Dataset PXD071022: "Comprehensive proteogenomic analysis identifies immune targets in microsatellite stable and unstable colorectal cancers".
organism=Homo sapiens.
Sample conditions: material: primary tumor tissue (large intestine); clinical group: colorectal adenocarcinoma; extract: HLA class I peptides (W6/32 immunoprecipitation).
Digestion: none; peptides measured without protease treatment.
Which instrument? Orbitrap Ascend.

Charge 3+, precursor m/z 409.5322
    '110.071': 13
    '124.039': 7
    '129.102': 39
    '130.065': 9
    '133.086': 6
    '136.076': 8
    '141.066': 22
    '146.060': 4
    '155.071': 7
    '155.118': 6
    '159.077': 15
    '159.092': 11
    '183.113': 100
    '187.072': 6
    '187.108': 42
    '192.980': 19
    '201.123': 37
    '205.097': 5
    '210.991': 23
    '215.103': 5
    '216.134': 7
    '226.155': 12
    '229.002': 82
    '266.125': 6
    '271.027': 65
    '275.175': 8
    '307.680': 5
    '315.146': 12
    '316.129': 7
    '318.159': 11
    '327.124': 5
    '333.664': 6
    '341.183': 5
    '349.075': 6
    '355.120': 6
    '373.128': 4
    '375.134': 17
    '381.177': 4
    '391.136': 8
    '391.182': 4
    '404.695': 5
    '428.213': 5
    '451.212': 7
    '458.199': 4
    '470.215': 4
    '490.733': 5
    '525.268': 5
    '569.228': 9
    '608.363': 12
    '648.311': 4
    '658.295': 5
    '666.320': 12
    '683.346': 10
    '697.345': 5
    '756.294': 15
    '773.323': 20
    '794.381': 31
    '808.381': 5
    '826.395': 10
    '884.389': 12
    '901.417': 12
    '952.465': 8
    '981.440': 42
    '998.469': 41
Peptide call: EVPKDSTHQW (confidence 90%); or PKDSTHQWLD (confidence 5%)
The evidence is split between these peptides.
Mods: none; Calculated monoisotopic mass: 1225.5728 Da; Precursor mass error: +1.6 ppm; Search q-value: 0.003; Source protein: Cyclic AMP-responsive element-binding protein 3 (CREB3, O43889); Residues: 285-294; Measured neutral mass: 1225.575 Da; Order taken from the database: E1-V2, S6-T7, H8-Q9
Fragment assignments for the leading candidate: 110.071 (imm. H); 159.092 (imm. W); 201.123 (a2); 205.097 (y1); 315.146 (y2-H2O); 316.129 (y2-NH3); 341.183 (internal PKD); 428.213 (internal PKDS); 451.212 (y7++); 470.215 (y3); 490.733 (y8-H2O++); 658.295 (y5); 666.320 (internal PKDSTH); 756.294 (y6-NH3); 773.323 (y6); 884.389 (y7-NH3); 901.417 (y7); 981.440 (y8-NH3); 998.469 (y8)